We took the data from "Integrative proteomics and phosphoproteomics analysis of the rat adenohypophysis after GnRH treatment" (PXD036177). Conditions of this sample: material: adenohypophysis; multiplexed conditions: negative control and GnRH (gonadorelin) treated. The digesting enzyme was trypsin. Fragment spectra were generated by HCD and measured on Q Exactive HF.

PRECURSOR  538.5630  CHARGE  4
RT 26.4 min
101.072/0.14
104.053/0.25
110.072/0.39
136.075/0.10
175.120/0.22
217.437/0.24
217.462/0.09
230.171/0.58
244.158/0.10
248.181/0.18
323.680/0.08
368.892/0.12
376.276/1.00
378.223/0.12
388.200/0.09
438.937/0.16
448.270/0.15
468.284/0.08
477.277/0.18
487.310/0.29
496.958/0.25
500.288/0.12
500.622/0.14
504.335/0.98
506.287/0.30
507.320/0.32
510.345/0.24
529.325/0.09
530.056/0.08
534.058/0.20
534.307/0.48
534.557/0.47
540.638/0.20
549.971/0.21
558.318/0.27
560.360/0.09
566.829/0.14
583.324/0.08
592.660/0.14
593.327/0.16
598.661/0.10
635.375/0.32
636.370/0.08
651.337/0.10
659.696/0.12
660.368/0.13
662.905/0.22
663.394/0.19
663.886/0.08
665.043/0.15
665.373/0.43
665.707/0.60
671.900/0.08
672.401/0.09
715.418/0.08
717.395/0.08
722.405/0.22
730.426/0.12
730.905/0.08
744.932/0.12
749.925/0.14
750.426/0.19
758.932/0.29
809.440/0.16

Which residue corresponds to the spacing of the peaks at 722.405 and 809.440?
Measured gap 87.035 versus residue mass 87.032: a match to serine (S).

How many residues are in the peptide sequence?
It contains 12 residues.

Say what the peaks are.
y1 +K[TMT6plex] (376.276); y2 +Q (504.335); y3 +M (635.375); y4 +S (722.405); y5 +S (809.440); b3++ +[TMT6plex]-RME (323.680); b4++ +E (388.200); b5++ +K[TMT6plex] (566.829); b5+++ (378.223); b7++ +PL (671.900); b7+++ (448.270); b8++ +S (715.418); b8+++ (477.277); b9++ +S (758.932); b9+++ (506.287); b10+++ +M (549.971); b11+++ +Q (592.660); y2-NH3 (487.310); y2-NH3++ (244.158); y9-NH3++ (744.932); b2-NH3 (500.288); b5-NH3++ (558.318); b7-NH3++ (663.394); b9-H2O++ (749.925); b9-NH3++ (750.426); prec-H2O++++ (534.058); prec-NH3++++ (534.307); imm(Q) (101.072); imm(M) (104.053); tag ion (230.171); prec-NH3++++ iso1 (534.557); b7++ iso1 (672.401)

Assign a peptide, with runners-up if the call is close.
[TMT6plex]-RMEEK[TMT6plex]PLSSMQK[TMT6plex]
ID confidence: 99%

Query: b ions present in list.
b3, b4, b5, b7, b8, b9, b10 and b11.

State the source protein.
Golgi integral membrane protein 4 (Golim4, Q5BJK8), residues 265 to 276 (other genes whose proteins hold it: 1).